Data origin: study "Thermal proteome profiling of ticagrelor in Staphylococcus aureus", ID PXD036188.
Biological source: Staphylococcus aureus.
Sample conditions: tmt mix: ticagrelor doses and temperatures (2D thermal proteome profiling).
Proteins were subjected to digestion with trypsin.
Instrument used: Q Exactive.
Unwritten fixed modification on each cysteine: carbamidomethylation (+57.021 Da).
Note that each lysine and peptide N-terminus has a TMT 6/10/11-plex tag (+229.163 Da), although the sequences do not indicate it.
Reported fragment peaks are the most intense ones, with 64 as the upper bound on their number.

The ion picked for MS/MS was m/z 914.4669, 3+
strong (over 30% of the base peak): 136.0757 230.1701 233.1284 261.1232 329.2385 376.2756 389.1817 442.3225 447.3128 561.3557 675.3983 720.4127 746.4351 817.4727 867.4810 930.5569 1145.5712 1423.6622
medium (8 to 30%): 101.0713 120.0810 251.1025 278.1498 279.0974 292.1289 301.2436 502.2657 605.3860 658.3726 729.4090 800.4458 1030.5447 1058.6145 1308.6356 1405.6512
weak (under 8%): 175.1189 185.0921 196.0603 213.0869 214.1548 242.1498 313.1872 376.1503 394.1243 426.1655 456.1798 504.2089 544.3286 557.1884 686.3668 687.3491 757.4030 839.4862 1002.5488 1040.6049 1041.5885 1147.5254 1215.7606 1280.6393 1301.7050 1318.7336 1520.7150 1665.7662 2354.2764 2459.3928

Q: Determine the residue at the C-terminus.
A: The residue is lysine (K).

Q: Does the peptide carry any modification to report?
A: No, there is none to report.

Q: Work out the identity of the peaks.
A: Imm-Q (101.0713), Imm-F (120.0810), Imm-Y (136.0757), int DP-CO (185.0921), int DP (213.0869), int QL-CO (214.1548), tag ion (230.1701), int PY-CO (233.1284), int QL (242.1498), int YD-CO (251.1025), int PY (261.1232), int YD (279.0974), int YQ (292.1289), a1 (301.2436), int QLA (313.1872), b1 (329.2385), int YDP (376.1503), y1 (376.2756), int PYQ (389.1817), int DYD (394.1243), int YDF (426.1655), b2 (442.3225), y2 (447.3128), int PYQL (502.2657), int DPYQ (504.2089), y3-NH3 (544.3286), int YDYD (557.1884), y3 (561.3557), b3 (605.3860), y4-NH3 (658.3726), y4 (675.3983), b4 (720.4127), y5-NH3 (729.4090), y5 (746.4351), y6-NH3 (800.4458), y6 (817.4727), a5 (839.4862), b5 (867.4810), y7 (930.5569), a6 (1002.5488), b6 (1030.5447), y8-NH3 (1041.5885), y8 (1058.6145), b7 (1145.5712), a8 (1280.6393), y10-NH3 (1301.7050), b8 (1308.6356), y10 (1318.7336), b9-H2O (1405.6512), b9 (1423.6622), b10 (1520.7150), b11-H2O (1665.7662)

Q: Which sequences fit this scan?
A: VIYDFYDYDPYQLAANNAK
Est. probability: 99%

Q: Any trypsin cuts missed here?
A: The peptide contains none.

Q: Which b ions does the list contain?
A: b1, b2, b3, b4, b5, b6, b7, b8, b9 and b10.